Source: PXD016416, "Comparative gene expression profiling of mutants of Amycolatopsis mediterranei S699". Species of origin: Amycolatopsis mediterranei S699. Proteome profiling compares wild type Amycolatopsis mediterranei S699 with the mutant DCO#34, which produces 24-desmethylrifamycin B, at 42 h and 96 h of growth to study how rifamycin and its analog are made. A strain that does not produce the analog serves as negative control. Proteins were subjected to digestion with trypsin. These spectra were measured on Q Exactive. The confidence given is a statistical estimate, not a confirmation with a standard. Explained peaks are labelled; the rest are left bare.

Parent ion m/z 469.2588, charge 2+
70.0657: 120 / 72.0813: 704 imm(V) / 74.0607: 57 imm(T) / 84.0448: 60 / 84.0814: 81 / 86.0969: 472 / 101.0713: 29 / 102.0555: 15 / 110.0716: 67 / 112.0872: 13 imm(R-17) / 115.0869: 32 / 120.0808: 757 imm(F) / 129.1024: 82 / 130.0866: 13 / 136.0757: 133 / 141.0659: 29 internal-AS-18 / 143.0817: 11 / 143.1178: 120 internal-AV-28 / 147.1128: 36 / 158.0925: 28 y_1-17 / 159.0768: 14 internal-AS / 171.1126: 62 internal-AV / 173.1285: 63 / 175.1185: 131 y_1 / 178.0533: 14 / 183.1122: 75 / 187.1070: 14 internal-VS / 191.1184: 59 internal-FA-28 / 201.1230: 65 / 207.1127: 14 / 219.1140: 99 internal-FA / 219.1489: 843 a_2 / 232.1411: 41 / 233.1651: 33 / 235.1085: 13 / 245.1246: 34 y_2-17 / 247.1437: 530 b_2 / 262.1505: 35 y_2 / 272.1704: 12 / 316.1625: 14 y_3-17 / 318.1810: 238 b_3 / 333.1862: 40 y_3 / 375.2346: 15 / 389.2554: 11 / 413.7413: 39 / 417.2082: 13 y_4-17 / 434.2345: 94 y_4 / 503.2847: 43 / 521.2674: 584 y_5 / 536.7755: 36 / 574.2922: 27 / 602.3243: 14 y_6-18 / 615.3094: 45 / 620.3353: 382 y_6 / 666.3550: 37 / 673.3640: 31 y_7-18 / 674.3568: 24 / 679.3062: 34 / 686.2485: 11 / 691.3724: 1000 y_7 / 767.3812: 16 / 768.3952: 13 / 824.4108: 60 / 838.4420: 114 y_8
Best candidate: VFAVSTASR
Probability: 99%
Mods: none
Calculated mass: 936.5029 Da
Matched intensity: 76%
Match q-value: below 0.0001
Protein match: GTPase Obg (obgE, A0A9R0P366)
Residues: 313-321
Species: Amycolatopsis mediterranei
Measured neutral mass: 936.503 Da
Order taken from the database: none